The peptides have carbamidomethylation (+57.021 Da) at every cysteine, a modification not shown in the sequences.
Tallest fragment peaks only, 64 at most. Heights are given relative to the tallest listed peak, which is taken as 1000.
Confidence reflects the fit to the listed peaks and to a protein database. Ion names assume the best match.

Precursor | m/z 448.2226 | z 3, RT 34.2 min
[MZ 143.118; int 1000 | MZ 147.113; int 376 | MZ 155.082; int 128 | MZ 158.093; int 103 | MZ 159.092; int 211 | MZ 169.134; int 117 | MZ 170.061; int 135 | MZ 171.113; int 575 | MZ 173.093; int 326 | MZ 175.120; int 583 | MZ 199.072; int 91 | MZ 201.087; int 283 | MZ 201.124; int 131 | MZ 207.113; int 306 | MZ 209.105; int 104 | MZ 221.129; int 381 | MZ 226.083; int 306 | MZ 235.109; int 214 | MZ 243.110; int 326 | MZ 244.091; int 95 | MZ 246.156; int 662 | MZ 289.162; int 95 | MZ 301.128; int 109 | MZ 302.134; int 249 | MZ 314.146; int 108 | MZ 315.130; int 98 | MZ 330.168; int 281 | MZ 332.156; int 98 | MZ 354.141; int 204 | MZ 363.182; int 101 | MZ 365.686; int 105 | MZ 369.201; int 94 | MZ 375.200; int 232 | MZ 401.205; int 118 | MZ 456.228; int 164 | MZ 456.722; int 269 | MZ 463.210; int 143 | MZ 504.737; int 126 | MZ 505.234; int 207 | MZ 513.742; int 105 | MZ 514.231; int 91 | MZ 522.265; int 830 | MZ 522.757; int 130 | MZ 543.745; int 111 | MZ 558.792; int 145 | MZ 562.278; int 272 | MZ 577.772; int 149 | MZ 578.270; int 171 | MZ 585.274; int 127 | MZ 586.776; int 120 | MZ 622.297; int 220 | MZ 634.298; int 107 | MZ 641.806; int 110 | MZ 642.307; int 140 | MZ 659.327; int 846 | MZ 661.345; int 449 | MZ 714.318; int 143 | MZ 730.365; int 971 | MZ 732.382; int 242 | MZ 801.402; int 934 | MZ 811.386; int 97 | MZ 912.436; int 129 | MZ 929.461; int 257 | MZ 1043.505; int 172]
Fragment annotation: 143.12 [a2]; 158.09 [y1-NH3]; 171.11 [b2]; 173.09 [int AE-CO]; 175.12 [y1]; 201.09 [int AE]; 209.11 [int AH]; 243.11 [int NQ]; 246.16 [y2]; 314.15 [int NQA]; 315.13 [int AEN]; 330.17 [y5++]; 365.69 [y6++]; 375.20 [y3]; 401.21 [y7++]; 456.23 [y8-H2O++]; 456.72 [y8-NH3++]; 513.74 [y9-NH3++]; 522.27 [y4]; 577.77 [y10-H2O++]; 578.27 [y10-NH3++]; 586.78 [y10++]; 622.30 [y11++]; 642.31 [y5-NH3]; 659.33 [y5]; 730.37 [y6]; 801.40 [y7]; 912.44 [y8-NH3]; 929.46 [y8]; 1043.51 [y9]
Match: VAENQAAHFEAR, confident
Modifications: none; Formula: C57H87N19O19; Theoretical neutral mass: 1341.6426 Da; Error: +2.5 ppm; Explained intensity: 64%; Protein match: KETTIN (Bmkettin, Q8T103); Protein positions: 1723-1734; Precursor neutral mass: 1341.646 Da; Order not shown by the fragments: none

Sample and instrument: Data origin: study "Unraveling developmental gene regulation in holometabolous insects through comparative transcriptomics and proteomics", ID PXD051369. Species sampled: Bombyx mori. Sample details: material: whole animal; time: pupa, day 3 post-pupation; stage: pupa. Protease for the digest: trypsin. Measured on Orbitrap Exploris 480 (HCD).